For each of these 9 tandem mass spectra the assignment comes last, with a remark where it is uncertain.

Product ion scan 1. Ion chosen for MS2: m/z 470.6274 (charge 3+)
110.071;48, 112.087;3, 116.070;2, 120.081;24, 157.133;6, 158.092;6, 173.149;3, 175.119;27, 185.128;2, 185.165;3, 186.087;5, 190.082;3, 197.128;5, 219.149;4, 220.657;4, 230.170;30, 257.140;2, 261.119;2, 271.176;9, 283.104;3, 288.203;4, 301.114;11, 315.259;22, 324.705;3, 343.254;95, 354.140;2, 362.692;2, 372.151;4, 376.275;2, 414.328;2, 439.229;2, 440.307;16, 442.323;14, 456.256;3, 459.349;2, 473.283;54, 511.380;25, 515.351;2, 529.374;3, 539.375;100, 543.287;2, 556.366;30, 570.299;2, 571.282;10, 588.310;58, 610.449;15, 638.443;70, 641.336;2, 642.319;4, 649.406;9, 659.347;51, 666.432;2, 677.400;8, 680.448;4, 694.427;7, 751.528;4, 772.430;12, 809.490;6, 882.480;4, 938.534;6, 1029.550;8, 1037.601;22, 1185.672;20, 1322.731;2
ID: (tmt)-LPVVLAN(deam)GQIR
P(correct): 99%
Runners-up: none found
Precursor error: -0.1 ppm
Ion assignments: 175.12 (y(1)), 288.20 (y(2)), 473.28 (y(4)), 588.31 (y(5)), 659.35 (y(6)), 772.43 (y(7)), 343.25 (b(1)), 440.31 (b(2)), 539.38 (b(3)), 638.44 (b(4)), 751.53 (b(5)), 158.09 (y(1)-NH3), 271.18 (y(2)-NH3), 456.26 (y(4)-NH3), 571.28 (y(5)-NH3), 642.32 (y(6)-NH3), 315.26 (a(1)), 511.38 (a(3)), 610.45 (a(4)), 157.13 (LA-CO internal), 185.13 (LA internal), 186.09 (GQ internal), 197.13 (PV internal), 301.11 (N(deam)GQ internal), 372.15 (AN(deam)GQ internal), 112.09 (imm R-NH3), 230.17 (tag ion)

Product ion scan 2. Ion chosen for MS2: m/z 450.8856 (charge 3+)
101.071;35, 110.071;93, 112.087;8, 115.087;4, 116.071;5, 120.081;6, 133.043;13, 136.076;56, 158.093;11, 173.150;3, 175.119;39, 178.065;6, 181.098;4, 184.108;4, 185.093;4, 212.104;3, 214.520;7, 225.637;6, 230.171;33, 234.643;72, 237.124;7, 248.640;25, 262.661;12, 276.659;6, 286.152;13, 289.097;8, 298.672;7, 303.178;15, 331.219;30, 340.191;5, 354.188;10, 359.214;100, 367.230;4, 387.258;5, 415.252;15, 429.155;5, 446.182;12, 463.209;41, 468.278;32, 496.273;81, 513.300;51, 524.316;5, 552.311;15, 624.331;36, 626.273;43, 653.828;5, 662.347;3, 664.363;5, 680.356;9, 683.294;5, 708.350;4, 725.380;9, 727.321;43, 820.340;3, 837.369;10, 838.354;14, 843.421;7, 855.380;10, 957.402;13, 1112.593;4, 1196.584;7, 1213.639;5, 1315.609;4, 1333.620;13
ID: (tmt)-EHQTYC(cam)QR
P(correct): 99%
Runners-up: none found
Precursor error: +0.0 ppm
Ion assignments: 175.12 (y(1)), 303.18 (y(2)), 463.21 (y(3)), 626.27 (y(4)), 727.32 (y(5)), 855.38 (y(6)), 359.21 (b(1)), 496.27 (b(2)), 248.64 (b(2)^2), 624.33 (b(3)), 725.38 (b(4)), 158.09 (y(1)-NH3), 286.15 (y(2)-NH3), 446.18 (y(3)-NH3), 837.37 (y(6)-H2O), 838.35 (y(6)-NH3), 708.35 (b(4)-NH3), 354.19 (b(4)-H2O^2), 331.22 (a(1)), 468.28 (a(2)), 289.10 (C(cam)Q internal), 101.07 (imm Q), 110.07 (imm H), 112.09 (imm R-NH3), 133.04 (imm C(cam)), 136.08 (imm Y), 230.17 (tag ion)

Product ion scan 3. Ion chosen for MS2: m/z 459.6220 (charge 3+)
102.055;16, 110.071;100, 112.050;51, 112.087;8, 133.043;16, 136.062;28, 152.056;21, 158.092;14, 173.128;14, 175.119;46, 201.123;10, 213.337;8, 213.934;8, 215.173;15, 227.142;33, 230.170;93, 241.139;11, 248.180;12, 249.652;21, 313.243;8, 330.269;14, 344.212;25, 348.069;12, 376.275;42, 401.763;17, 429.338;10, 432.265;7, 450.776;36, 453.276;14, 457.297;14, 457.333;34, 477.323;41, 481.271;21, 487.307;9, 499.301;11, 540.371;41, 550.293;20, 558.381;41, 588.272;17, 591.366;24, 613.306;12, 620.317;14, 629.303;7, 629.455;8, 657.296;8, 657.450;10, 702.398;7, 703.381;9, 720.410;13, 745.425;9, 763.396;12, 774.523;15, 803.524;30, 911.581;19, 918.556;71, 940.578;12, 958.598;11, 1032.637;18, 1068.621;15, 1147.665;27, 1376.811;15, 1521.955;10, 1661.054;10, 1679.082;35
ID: K(tmt)VTVENTK(tmt)
P(correct): 90%
Runners-up: none found
Precursor error: +0.1 ppm
Ion assignments: 376.28 (y(1)), 477.32 (y(2)), 591.37 (y(3)), 720.41 (y(4)), 457.33 (b(2)), 558.38 (b(3)), 657.45 (b(4)), 450.78 (b(6)^2), 702.40 (y(4)-H2O), 703.38 (y(4)-NH3), 540.37 (b(3)-H2O), 330.27 (a(1)), 429.34 (a(2)), 629.46 (a(4)), 102.06 (imm E), 230.17 (tag ion)

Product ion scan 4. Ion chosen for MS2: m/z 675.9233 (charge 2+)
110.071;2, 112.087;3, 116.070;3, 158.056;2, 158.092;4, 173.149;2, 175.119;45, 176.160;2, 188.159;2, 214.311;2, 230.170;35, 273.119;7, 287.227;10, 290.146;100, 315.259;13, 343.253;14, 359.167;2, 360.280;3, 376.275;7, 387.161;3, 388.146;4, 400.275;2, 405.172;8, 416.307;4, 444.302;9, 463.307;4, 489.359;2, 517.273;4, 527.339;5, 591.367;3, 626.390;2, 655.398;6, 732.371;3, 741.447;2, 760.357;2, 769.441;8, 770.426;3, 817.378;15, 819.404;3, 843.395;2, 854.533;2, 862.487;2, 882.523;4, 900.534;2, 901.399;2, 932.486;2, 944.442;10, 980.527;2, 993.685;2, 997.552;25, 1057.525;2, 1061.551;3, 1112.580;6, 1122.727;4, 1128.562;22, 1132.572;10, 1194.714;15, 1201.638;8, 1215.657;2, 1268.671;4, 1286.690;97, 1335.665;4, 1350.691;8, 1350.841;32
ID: VEEFK(tmt)LK(tmt)
P(correct): 80%
Runners-up: none found
Ion assignments: 376.28 (y(1)), 489.36 (y(2)), 993.69 (y(4)), 1122.73 (y(5)), 626.39 (y(6)^2), 862.49 (b(5)), 1350.84 (precursor), 230.17 (tag ion)

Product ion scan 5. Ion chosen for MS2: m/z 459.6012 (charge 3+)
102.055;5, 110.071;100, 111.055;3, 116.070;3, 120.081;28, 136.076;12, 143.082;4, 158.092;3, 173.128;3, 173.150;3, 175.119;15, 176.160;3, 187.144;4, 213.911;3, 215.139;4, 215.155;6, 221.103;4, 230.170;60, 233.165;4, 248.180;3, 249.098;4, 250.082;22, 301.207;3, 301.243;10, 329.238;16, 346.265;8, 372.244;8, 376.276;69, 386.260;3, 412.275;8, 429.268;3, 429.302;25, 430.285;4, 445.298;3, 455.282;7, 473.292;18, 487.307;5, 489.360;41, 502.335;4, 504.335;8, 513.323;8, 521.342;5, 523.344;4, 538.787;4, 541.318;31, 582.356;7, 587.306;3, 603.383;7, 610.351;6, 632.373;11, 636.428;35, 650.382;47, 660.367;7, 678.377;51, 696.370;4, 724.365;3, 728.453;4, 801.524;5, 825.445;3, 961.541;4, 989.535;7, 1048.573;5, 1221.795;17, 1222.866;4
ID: (tmt)-AATHYTITIR isolated at M+1
P(correct): 80%
Runners-up: none found
Ion assignments: 175.12 (y(1)), 502.34 (y(4)), 603.38 (y(5)), 301.21 (b(1)), 372.24 (b(2)), 473.29 (b(3)), 610.35 (b(4)), 158.09 (y(1)-NH3), 455.28 (b(3)-H2O), 445.30 (a(3)), 582.36 (a(4)), 429.27 (TITI internal), 110.07 (imm H), 136.08 (imm Y), 230.17 (tag ion)

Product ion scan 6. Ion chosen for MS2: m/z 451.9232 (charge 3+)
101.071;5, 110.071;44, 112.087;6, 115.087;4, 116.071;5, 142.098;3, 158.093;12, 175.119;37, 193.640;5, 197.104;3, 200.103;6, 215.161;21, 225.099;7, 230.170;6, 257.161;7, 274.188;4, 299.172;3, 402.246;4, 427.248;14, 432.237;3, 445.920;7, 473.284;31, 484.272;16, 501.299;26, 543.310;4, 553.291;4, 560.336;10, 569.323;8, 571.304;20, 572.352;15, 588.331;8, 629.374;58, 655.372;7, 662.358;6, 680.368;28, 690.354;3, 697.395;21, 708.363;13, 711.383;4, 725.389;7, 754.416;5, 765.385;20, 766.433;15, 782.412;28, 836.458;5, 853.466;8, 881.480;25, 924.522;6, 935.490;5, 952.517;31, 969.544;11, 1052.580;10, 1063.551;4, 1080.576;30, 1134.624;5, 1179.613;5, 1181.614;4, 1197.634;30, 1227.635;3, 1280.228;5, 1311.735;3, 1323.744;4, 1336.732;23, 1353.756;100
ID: (tmt)-RDSHGVAQVR
P(correct): 99%
Runners-up: none found
Precursor error: +0.1 ppm
Ion assignments: 175.12 (y(1)), 274.19 (y(2)), 402.25 (y(3)), 473.28 (y(4)), 572.35 (y(5)), 629.37 (y(6)), 766.43 (y(7)), 853.47 (y(8)), 193.64 (b(1)^2), 501.30 (b(2)), 588.33 (b(3)), 725.39 (b(4)), 782.41 (b(5)), 881.48 (b(6)), 952.52 (b(7)), 1080.58 (b(8)), 158.09 (y(1)-NH3), 257.16 (y(2)-NH3), 484.27 (b(2)-NH3), 571.30 (b(3)-NH3), 708.36 (b(4)-NH3), 765.39 (b(5)-NH3), 432.24 (b(6)-H2O^2), 935.49 (b(7)-NH3), 1063.55 (b(8)-NH3), 560.34 (a(3)), 697.40 (a(4)), 754.42 (a(5)), 924.52 (a(7)), 1052.58 (a(8)), 445.92 (precursor-H2O^3), 1353.76 (precursor), 197.10 (SH-CO internal), 200.10 (AQ internal), 225.10 (SH internal), 299.17 (VAQ internal), 101.07 (imm Q), 110.07 (imm H), 112.09 (imm R-NH3), 230.17 (tag ion)

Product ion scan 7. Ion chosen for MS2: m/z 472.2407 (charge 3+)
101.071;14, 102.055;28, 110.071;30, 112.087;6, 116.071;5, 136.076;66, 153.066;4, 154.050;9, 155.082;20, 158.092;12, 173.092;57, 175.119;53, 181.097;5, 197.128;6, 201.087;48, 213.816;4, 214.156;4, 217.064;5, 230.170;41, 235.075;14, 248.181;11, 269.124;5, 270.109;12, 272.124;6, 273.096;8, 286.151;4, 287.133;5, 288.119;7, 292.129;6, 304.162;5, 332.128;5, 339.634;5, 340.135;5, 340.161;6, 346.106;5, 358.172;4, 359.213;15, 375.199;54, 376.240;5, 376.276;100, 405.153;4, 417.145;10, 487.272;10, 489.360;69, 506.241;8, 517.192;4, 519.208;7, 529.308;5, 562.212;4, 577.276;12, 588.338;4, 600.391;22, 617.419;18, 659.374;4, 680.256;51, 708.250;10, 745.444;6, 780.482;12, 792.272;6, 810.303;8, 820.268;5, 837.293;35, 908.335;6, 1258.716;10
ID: AEAESM(ox)YQIK(tmt)
P(correct): 99%
Runners-up: none found
Precursor error: -0.7 ppm
Ion assignments: 376.28 (y(1)), 489.36 (y(2)), 617.42 (y(3)), 780.48 (y(4)), 201.09 (b(2)), 272.12 (b(3)), 600.39 (y(3)-NH3), 173.09 (a(2)), 270.11 (AES-H2O internal), 288.12 (AES internal), 101.07 (imm Q), 102.06 (imm E), 136.08 (imm Y), 230.17 (tag ion)

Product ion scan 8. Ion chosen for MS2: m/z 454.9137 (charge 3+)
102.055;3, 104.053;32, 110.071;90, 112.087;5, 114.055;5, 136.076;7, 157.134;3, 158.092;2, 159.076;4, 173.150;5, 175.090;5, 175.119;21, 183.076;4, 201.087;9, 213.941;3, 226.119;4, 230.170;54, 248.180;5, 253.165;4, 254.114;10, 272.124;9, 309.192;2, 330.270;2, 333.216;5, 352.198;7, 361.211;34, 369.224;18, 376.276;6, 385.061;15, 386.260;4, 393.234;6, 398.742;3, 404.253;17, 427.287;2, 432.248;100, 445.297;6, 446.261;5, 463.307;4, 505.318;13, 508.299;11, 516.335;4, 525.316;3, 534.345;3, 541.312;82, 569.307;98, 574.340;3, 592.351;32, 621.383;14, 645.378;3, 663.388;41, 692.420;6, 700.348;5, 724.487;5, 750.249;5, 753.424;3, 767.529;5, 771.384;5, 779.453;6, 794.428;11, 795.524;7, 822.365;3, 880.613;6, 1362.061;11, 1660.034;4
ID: (tmt)-MAHMASK(tmt)E
P(correct): 99%
Runners-up: none found
Precursor error: -0.6 ppm
Ion assignments: 505.32 (y(2)), 253.17 (y(2)^2), 592.35 (y(3)), 663.39 (y(4)), 794.43 (y(5)), 361.21 (b(1)), 432.25 (b(2)), 569.31 (b(3)), 700.35 (b(4)), 771.38 (b(5)), 574.34 (y(3)-H2O), 645.38 (y(4)-H2O), 333.22 (a(1)), 404.25 (a(2)), 541.31 (a(3)), 159.08 (AS internal), 427.29 (SK(tmt)-H2O internal), 445.30 (SK(tmt) internal), 516.34 (ASK(tmt) internal), 102.06 (imm E), 104.05 (imm M), 110.07 (imm H), 230.17 (tag ion)

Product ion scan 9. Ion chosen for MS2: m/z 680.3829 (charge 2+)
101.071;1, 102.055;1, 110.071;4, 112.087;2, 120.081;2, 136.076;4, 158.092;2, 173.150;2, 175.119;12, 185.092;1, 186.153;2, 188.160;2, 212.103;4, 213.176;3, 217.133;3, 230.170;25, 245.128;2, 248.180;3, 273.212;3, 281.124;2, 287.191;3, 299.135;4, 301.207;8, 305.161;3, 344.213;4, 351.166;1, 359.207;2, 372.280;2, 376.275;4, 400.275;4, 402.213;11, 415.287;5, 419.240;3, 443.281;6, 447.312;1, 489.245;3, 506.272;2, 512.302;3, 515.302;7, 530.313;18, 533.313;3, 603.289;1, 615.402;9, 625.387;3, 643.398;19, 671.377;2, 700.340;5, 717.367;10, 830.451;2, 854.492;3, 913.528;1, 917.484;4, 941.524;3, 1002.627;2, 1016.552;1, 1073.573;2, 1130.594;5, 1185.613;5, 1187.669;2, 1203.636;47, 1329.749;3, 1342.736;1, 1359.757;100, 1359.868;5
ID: (tmt)-GGVSIPNSPFR
P(correct): 99%
Runners-up: none found
Precursor error: +0.2 ppm
Ion assignments: 175.12 (y(1)), 419.24 (y(3)), 506.27 (y(4)), 717.37 (y(6)), 830.45 (y(7)), 917.48 (y(8)), 1016.55 (y(9)), 1073.57 (y(10)), 287.19 (b(1)), 344.21 (b(2)), 443.28 (b(3)), 530.31 (b(4)), 643.40 (b(5)), 854.49 (b(7)), 941.52 (b(8)), 158.09 (y(1)-NH3), 305.16 (y(2)-NH3), 402.21 (y(3)-NH3), 489.25 (y(4)-NH3), 603.29 (y(5)-NH3), 700.34 (y(6)-NH3), 512.30 (b(4)-H2O), 625.39 (b(5)-H2O), 415.29 (a(3)), 615.40 (a(5)), 913.53 (a(8)), 671.38 (precursor-H2O^2), 1359.76 (precursor), 281.12 (PNS-H2O internal), 299.14 (PNS internal), 112.09 (imm R-NH3), 120.08 (imm F), 230.17 (tag ion)

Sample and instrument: The specimen is from Homo sapiens. Protein cleavage by trypsin. Spectrometer: Q Exactive HF-X. Fragments with a clear isotope pattern were recalculated as singly charged ions.